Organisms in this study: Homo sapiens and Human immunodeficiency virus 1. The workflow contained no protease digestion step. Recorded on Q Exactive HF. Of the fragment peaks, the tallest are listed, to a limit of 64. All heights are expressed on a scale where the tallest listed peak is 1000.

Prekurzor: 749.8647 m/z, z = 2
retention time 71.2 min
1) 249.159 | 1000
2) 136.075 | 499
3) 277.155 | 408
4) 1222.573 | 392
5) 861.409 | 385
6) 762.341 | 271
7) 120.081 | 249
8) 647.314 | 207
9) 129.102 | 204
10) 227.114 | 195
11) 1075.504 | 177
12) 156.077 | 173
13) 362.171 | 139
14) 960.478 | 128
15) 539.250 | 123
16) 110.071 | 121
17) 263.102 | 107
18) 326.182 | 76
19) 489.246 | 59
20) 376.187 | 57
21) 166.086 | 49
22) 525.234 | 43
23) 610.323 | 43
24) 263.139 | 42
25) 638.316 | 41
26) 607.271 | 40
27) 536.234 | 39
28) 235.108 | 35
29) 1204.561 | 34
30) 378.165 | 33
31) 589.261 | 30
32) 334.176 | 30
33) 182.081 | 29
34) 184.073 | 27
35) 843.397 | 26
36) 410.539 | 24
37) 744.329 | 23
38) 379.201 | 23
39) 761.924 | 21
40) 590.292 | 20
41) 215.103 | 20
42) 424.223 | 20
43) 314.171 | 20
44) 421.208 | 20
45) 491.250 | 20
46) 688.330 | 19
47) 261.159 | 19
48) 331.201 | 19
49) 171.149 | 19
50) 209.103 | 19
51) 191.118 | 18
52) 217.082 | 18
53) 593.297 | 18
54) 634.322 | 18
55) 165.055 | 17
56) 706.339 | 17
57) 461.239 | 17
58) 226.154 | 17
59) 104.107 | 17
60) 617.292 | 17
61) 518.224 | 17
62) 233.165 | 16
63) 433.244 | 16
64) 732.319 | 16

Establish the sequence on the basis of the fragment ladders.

Precursor at m/z 749.8647 and 2+, hence neutral mass 1497.715 Da.

y series, read from the C-terminus, beginning at water plus a proton (19.018):
y1 156.077: +137.059 = H
y2 227.114: +71.037 = A
y3 326.182: +99.068 = V
y4 489.246: +163.064 = Y
y5 590.292: +101.046 = T
y6 647.314: +57.022 = G
y7 762.341: +115.027 = D
y8 861.409: +99.068 = V
y9 960.478: +99.069 = V
y10 1075.504: +115.026 = D
y11 1222.573: +147.069 = F
Last y -> MH+ (whole peptide): 276.15 = a gap that may be L/I + Y (this step gives no order)

b series (read from the N-terminus; start 1.007, a proton):
b2 277.155: +276.148 = a gap that may be L/I + Y (this step gives no order)
b3 424.223: +147.068 = F
b4 539.250: +115.027 = D
b5 638.316: +99.066 = V

These steps get as far as [gap 276.148]FDVVDGTYVAH, leaving the gaps open.

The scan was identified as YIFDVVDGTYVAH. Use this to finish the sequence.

- YI: calculated 276.147, observed 276.148
Total: 1497.714 Da calculated, 1497.715 Da from the precursor.

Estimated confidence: 0.99
Ions assigned:
- y1, 156.08
- y2, 227.11
- y3, 326.18
- y4, 489.25
- y5, 590.29
- y6, 647.31
- y7, 762.34
- y8, 861.41
- y9, 960.48
- y10, 1075.50
- y11, 1222.57
- b2, 277.16
- b3, 424.22
- b4, 539.25
- b5, 638.32
- y2-18, 209.10
- y7-18, 744.33
- y8-18, 843.40
- y11-18, 1204.56
- a2, 249.16
- a5, 610.32
- internal DV, 215.10
- internal IF-28, 233.17
- internal FD-28, 235.11
- internal IF, 261.16
- internal FD, 263.10
- internal YV, 263.14
- internal DVV, 314.17
- internal YVA, 334.18
- internal FDV, 362.17
- internal IFD, 376.19
- internal GTYV, 421.21
- internal FDVV, 461.24
- imm H, 110.07
- imm F, 120.08
- imm Y, 136.08